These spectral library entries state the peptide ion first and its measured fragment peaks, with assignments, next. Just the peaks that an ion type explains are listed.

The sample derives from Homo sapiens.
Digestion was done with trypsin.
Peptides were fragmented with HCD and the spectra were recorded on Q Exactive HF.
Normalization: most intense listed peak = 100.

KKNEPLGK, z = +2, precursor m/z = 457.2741
129.103 100 y1-H2O
130.087 21 y1-NH3
147.113 22 y1
183.150 14 internal-PL-CO
186.125 24 y2-H2O
187.109 5 y2-NH3
204.135 70 y2
205.136 6 y2 M+1
211.145 7 internal-PL
244.093 5 internal-NE
257.197 8 b2
268.166 6 internal-PLG
317.220 7 y3
341.146 5 internal-NEP
372.192 6 internal-KNE
393.230 7 y7++
396.263 6 y4-H2O
414.273 97 y4
448.770 24 precursor-NH3++
500.286 17 b4
525.303 17 y5-H2O
640.337 14 y6-NH3
657.358 49 y6
767.440 14 b7
785.455 61 y7
Estimated confidence: fairly high, 90%

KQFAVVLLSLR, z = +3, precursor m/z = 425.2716
120.081 98 b2-H2O++
158.092 29 y1-NH3
173.128 25 internal-LS-CO
175.119 100 y1
183.113 7 internal-LS-H2O
199.144 7 internal-VV
201.123 18 internal-LS
219.113 8 internal-FA
240.134 9 b2-NH3
257.160 12 b2
271.176 14 y2-NH3
288.203 17 y2
318.181 8 internal-FAV
347.170 10 internal-QFA
358.209 10 y3-NH3
375.235 55 y3
386.217 7 b3-H2O
404.231 7 b3
470.310 7 y4-H2O
475.267 15 b4
488.319 72 y4
546.342 6 a5
574.335 32 b5
601.403 49 y5
673.405 15 b6
700.469 9 y6
Estimated confidence: high, 99%

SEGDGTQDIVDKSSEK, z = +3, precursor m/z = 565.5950
129.103 59 y1-H2O
130.087 24 y1-NH3
147.113 40 y1
189.088 100 a2
217.083 49 b2
256.094 10 b3-H2O
258.147 10 y2-H2O
363.192 10 y3
450.221 25 y4
578.317 30 y5
653.833 14 y12++
693.343 38 y6
739.852 17 y14++
792.412 45 y7
905.495 19 y8
1002.520 9 y9-H2O
1020.526 38 y9
1131.566 11 y10-NH3
Estimated confidence: high, 99%